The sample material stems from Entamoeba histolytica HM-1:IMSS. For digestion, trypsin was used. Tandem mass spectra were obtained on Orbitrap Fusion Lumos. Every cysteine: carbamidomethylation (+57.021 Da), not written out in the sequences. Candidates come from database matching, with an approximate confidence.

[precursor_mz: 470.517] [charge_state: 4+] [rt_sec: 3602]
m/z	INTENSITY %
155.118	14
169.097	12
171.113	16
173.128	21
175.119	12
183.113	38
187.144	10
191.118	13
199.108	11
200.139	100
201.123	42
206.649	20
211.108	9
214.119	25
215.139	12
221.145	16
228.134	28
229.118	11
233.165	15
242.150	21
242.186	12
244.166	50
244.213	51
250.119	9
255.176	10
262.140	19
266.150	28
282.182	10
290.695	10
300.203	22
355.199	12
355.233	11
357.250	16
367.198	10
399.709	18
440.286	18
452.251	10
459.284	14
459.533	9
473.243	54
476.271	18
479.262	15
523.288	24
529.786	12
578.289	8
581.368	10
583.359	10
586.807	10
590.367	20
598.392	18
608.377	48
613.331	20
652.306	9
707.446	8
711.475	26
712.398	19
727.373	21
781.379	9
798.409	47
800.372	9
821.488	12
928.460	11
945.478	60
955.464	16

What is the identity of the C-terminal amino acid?
It is lysine (K).

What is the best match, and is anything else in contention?
LKTPPAVNIFANHTLDK
Assignment confidence: confident, 99%
Close rivals: n/a

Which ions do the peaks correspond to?
242.186	b2
262.140	y2
266.150	PPA internal
367.198	TPPA internal
399.709	y7^2
440.286	b4
473.243	y8^2
476.271	y4
479.262	PPAVN internal
529.786	y9^2
578.289	y10-NH3^2
586.807	y10^2
590.367	b6-H2O
608.377	b6
613.331	y5
707.446	b7
727.373	y6
781.379	y7-NH3
798.409	y7
821.488	b8
928.460	y8-NH3
945.478	y8

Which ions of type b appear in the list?
b2, b4, b6, b7 and b8.

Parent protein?
60S ribosomal protein L7a (EHI_029530, B1N3R9), residues 59 to 75 (other genes whose proteins hold it: 1).

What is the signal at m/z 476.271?
m/z 476.271: y4, the last 4 residues (TLDK), charge 1+.

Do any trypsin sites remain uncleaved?
No cut occurred after K2, so the count is 1.